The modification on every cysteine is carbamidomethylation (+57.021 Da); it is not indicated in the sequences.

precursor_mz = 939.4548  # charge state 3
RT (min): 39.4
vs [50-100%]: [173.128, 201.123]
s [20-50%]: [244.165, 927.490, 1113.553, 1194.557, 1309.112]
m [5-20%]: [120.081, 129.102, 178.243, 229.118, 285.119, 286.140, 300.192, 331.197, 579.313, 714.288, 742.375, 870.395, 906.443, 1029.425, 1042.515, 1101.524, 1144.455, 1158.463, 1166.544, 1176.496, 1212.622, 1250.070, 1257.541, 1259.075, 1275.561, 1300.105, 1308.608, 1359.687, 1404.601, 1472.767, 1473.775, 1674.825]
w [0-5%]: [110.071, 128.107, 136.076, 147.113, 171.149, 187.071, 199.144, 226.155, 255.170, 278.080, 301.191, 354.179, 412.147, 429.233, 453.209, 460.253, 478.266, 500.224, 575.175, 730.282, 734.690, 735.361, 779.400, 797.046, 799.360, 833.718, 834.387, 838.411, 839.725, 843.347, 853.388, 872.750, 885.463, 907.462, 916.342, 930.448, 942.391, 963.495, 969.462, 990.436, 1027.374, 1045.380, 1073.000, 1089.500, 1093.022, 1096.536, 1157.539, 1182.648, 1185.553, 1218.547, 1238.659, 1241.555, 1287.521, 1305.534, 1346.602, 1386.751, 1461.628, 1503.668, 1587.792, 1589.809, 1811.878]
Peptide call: TVVEGEGGM[Dioxidation]IHSDIFVADGKYTFSPK
Reliability: very likely, 85%
Other possibilities: anything else [long shot, 15%]
Elemental formula: C125H190N30O42S
Calculated monoisotopic mass: 2815.3375 Da
Share of listed intensity explained: 74%
Backbone bonds with an ion: 20 of 25
Measured neutral mass: 2815.343 Da
Stretches of unproven order: T1-V2, G5-E6, G8-I10, G19-K20
Peak assignments: imm. H (110.071); imm. F (120.081); y1-H2O (129.102); imm. Y (136.076); y1 (147.113); VV-CO internal (171.149); a2 (173.128); EG internal (187.071); VV internal (199.144); b2 (201.123); y2-H2O (226.155); VE internal (229.118); y2 (244.165); GGM[Dioxidation] internal (278.080); VEG internal (286.140); b3 (300.192); y3 (331.197); b4 (429.233); IHSD internal (453.209); y4-H2O (460.253); y4 (478.266); y5 (579.313); y6 (742.375); y23^3 (839.725); y16^2 (906.443); y8 (927.490); y9 (1042.515); y19^2 (1073.000); y20-NH3^2 (1093.022); y10-NH3 (1096.536); y20^2 (1101.524); y10 (1113.553); y21-NH3^2 (1157.539); y22-H2O^2 (1185.553); y22^2 (1194.557); y11 (1212.622); y23-H2O^2 (1250.070); y23^2 (1259.075); y24-NH3^2 (1300.105); y24^2 (1308.608); y24^2 M+1 (1309.112); y12 (1359.687); y13 (1472.767); y13 M+1 (1473.775); y14 (1587.792); y15 (1674.825); y16 (1811.878)

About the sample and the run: The analysed material came from Prevotella intermedia ATCC 25611 = DSM 20706. Digestion of the proteins employed trypsin. Acquired on Orbitrap Fusion Lumos.